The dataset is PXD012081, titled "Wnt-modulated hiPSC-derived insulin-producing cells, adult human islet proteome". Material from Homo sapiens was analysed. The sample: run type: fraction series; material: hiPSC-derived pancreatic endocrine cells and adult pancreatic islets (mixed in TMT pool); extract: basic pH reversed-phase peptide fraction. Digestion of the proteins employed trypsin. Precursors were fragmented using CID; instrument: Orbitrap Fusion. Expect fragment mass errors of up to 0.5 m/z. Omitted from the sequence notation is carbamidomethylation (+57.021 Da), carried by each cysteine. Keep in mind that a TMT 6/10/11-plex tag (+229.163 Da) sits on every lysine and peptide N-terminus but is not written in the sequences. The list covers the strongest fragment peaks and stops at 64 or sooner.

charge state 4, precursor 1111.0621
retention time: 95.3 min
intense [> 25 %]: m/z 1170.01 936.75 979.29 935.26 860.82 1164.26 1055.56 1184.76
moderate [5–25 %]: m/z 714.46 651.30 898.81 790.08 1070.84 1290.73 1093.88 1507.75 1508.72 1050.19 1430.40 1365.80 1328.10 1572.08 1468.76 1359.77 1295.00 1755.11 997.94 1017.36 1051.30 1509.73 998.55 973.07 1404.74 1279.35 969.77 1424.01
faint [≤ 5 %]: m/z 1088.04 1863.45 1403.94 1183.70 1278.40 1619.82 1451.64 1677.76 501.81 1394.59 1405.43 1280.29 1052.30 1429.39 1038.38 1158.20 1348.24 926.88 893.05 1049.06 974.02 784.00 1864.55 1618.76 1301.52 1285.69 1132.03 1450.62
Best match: HGGYKPSDEHKTDLNPDNLQGGDDLDPNYVLSSR (fairly confident)
Mods: only the fixed ones
Precursor mass error: +0.1 ppm
Backbone bonds with an ion: 8 of 33
Protein match: Creatine kinase B-type (CKB, P12277)
Position in protein: 97-130
Taxon: Homo sapiens
Residues whose order the peaks leave open: H1-D8, E9-D13, L14-D17, N18-Q20, G22-D23, D24-L25, P27-R34
Peaks accounted for: 1170.01 b26^3; 979.29 b20^3; 935.26 y8; 860.82 b17^3; 651.30 b8^2; 1070.84 b13^2; 1507.75 y14; 1508.72 y14 13C; 1050.19 y9; 1051.30 y9 13C; 1278.40 y11; 1450.62 y13